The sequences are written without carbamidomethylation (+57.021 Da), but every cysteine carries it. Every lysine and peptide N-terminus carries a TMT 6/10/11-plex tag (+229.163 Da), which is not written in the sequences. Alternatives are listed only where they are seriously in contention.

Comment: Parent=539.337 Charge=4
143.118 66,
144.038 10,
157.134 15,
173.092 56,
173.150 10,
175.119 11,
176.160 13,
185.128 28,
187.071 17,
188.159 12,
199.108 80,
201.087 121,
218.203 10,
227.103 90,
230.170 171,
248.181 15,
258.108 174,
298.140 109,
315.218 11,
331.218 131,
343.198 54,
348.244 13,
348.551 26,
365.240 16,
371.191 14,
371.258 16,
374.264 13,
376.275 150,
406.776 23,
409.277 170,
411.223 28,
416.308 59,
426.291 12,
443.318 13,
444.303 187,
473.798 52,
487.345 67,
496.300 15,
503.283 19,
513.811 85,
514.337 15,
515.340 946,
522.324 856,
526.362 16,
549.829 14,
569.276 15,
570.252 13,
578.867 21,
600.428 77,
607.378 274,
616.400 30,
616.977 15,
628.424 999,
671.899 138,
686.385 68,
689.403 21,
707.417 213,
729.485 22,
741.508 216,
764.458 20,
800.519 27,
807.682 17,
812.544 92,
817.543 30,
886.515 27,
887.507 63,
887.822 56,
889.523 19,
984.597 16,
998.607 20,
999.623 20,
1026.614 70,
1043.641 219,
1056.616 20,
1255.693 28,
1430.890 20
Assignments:
376.275	y1
817.543	y5
409.277	y5++
473.798	y6++
1043.641	y7
522.324	y7++
348.551	y7+++
578.867	y8++
607.378	y9++
671.899	y10++
707.417	y11++
331.218	b1
444.303	b2
515.340	b3
628.424	b4
741.508	b5
812.544	b6
998.607	b8
616.400	y3-NH3
729.485	y4-NH3
800.519	y5-NH3
1026.614	y7-NH3
513.811	y7-NH3++
426.291	b2-H2O
416.308	a2
487.345	a3
600.428	a4
157.134	int IA-CO
173.092	int AE-CO
185.128	int IA
187.071	int EG
199.108	int PE-CO
201.087	int AE
227.103	int PE
258.108	int AEG
298.140	int PEA
371.191	int IAEG
411.223	int IPEA
230.170	tag ion
Best candidate: TIAIIAEGIPEALTRK
Chance of being right: 0.99
PTMs: only the fixed ones
Theoretical neutral mass: 2153.3189 Da
Share of listed intensity explained: 88%
Protein: ATP-citrate synthase (ACLY, P53396)
Residues: 593-608

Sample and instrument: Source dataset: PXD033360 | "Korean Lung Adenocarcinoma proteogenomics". The sample originates from Homo sapiens. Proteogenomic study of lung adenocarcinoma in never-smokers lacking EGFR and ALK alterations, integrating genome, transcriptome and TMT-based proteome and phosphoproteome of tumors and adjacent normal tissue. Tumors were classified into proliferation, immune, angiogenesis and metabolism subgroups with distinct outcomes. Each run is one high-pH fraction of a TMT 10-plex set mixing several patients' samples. Enzyme: trypsin. MS/MS on Q Exactive, fragmentation by HCD.